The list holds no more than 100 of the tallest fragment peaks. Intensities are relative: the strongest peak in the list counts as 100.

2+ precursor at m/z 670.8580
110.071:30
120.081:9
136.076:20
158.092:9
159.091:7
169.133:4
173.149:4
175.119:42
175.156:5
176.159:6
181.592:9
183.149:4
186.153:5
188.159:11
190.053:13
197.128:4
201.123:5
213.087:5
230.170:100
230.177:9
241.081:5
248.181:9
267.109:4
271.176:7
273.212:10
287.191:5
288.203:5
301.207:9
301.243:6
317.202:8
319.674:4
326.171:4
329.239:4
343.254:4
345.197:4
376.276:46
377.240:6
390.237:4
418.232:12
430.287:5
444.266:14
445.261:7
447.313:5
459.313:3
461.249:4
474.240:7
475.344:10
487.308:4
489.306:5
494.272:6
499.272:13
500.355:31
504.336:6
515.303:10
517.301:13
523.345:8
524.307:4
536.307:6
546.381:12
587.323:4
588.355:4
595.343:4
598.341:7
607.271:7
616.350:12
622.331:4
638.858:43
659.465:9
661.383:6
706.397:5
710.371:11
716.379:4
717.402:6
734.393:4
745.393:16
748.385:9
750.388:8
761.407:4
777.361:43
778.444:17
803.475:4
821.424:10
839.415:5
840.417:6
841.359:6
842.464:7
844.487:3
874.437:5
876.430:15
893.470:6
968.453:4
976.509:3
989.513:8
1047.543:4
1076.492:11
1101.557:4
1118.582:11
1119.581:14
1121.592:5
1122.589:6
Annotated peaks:
175.119  y(1) +R
288.203  y(2) +L
500.355  y(4) +VL
778.444  y(6) +YD
893.470  y(7) +D
301.207  b(1) +[+229.1629]-A
841.359  b(5)
158.092  y(1)-17
271.176  y(2)-17
976.509  y(8)-64
499.272  b(3)-64
777.361  b(5)-64
876.430  b(6)-64
989.513  b(7)-64
273.212  a(1)
638.858  precursor-64^2+
136.076  immonium Y
230.170  tag ion
Peptide: [+229.1629]-AM[+15.9949]DYDVLLR, probability 99%
Modifications: a TMT 6/10/11-plex tag on the N-terminus and oxidation on M2
Calculated mass: 1339.7009 Da
Mass error: +0.4 ppm
Bonds covered: 6 of 8
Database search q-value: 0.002
Measured neutral mass: 1339.701 Da
Stretches of unproven order: Y4-D5, V6-L7

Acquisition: The sample is from Sus scrofa domesticus. Lung proteins extracted by boiling in SDS/NP-40 lysis buffer, BCA and in-gel quantitation, TMT 11-plex labelling, peptide fractionation, Orbitrap LC-MS with MS2, SPS-MS3 or RTS-MS3 acquisition. The sample: material: lung tissue; tmt mix: control and hydrogen sulfide inhalation lung samples; fraction: fraction 4. The digesting enzyme was trypsin. Tandem mass spectra were obtained on Orbitrap Fusion Lumos by means of HCD fragmentation.